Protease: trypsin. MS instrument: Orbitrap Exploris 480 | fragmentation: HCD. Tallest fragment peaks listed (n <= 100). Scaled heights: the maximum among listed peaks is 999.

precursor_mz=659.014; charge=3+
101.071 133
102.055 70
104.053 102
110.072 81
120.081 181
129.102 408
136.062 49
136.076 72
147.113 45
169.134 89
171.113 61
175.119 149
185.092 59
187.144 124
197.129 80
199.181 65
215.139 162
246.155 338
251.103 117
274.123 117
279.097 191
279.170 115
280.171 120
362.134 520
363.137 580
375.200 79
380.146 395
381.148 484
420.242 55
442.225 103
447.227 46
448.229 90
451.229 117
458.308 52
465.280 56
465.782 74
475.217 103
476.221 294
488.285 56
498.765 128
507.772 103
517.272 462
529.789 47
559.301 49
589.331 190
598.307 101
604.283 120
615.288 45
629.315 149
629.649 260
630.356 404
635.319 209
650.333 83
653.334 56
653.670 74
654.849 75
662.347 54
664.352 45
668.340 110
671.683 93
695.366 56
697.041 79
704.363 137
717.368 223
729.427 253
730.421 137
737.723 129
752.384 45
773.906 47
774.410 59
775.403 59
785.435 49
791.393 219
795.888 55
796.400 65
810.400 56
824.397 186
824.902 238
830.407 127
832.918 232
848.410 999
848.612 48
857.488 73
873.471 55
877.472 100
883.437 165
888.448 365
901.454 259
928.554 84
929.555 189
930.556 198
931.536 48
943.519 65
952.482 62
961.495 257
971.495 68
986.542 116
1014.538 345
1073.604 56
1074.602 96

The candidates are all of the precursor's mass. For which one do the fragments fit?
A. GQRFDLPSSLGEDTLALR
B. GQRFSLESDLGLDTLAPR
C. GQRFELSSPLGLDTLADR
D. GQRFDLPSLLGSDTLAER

D fits best. Matched ions (b and y): 5 for A, 2 for B, 1 for C and 14 for D.

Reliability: 0.99
Fragment annotation:
101.071 immonium Q
102.055 immonium E
120.081 immonium F
175.119 y1+
375.200 y3+
442.225 b8-H2O++
451.229 b8++
488.285 y4+
498.765 b9-H2O++
507.772 b9++
589.331 y5+
604.283 b5+
653.334 parent-NH3+++
653.670 parent-NH3+++ M+1
704.363 y6+
717.368 b6+
791.393 y7+
830.407 y8-H2O+
848.410 y8+
883.437 b8-H2O+
901.454 b8+
961.495 y9+
986.542 a9+
1014.538 b9+